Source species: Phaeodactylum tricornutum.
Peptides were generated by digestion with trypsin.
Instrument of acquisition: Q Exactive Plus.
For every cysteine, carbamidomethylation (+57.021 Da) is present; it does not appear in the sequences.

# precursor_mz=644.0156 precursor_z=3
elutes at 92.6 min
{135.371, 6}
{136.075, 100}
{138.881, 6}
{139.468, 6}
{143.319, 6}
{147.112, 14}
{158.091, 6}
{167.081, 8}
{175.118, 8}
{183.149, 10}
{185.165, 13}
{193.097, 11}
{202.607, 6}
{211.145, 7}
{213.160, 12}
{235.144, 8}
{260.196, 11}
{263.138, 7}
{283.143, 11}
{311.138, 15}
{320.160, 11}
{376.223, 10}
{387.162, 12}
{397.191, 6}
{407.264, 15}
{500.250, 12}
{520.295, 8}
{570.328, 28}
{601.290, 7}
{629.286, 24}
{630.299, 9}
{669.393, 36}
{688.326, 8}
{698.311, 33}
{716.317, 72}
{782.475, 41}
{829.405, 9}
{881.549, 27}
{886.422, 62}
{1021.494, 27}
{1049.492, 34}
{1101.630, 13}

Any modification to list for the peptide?
No.

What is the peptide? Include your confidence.
1. RDDLESIGYVLVYFLK - high

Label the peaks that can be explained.
Imm-Y = 136.08, b6 = 716.32, b8 = 886.42, y6 = 782.48, y5 = 669.39, b9 = 1049.49, b6-18 = 698.31, y4 = 570.33, a9 = 1021.49, y7 = 881.55, b5 = 629.29, internal YF = 311.14, y3 = 407.26, y1 = 147.11, y9 = 1101.63, internal VL-28 = 185.17, internal VL = 213.16, b3 = 387.16, b4 = 500.25, y2 = 260.20, internal YF-28 = 283.14, internal GYV = 320.16, internal YVL = 376.22, b7 = 829.41, a6 = 688.33, internal YV-28 = 235.14, a5 = 601.29, internal YV = 263.14

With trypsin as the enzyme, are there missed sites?
Missed after R1; count 1.

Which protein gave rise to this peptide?
Casein kinase I (PTTT1_LOCUS18465, A0A8J9X3Z2), residues 160 to 175.

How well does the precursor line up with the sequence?
Expected m/z 644.0155; deviation +0.1 ppm.

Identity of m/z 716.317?
The peak at m/z 716.317 is b6: the first 6 residues (RDDLES), charge 1+.